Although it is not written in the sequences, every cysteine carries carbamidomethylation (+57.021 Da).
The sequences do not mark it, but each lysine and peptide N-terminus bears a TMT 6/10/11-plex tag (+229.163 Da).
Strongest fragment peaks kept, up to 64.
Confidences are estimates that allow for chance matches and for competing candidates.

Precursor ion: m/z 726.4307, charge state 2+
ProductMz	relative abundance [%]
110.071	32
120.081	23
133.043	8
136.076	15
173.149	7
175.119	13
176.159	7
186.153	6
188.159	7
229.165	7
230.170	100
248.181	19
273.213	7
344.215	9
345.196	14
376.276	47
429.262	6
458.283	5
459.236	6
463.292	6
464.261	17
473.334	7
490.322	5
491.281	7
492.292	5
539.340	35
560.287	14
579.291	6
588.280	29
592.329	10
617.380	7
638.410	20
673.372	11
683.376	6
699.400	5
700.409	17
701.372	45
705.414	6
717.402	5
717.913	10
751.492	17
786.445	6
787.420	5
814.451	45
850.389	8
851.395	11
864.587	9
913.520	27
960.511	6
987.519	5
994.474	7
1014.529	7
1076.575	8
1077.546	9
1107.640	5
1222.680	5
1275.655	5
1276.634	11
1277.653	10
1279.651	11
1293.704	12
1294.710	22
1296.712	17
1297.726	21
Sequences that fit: {"DNELLVYK": "99%"}
PTMs: only the fixed ones
Mass error: +2.1 ppm
Share of listed intensity explained: 51%
Bonds covered: 7 of 7
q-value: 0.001
Fragment ions: Y immonium at 136.076, tag ion at 230.170, b1 at 345.196, y1 at 376.276, b2 at 459.236, y2 at 539.340, a3 at 560.287, b3 at 588.280, y3 at 638.410, a4 at 673.372, b4 at 701.372, precursor-NH3++ at 717.913, y4 at 751.492, b5 at 814.451, y5 at 864.587, b6 at 913.520, b7 at 1076.575, y7 at 1107.640

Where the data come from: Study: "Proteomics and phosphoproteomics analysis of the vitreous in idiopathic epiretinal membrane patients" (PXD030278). The specimen is from Homo sapiens. Recorded for this sample: material: vitreous humor. The enzyme used for digestion was trypsin. MS2 spectra: HCD, acquired on Orbitrap Exploris 480.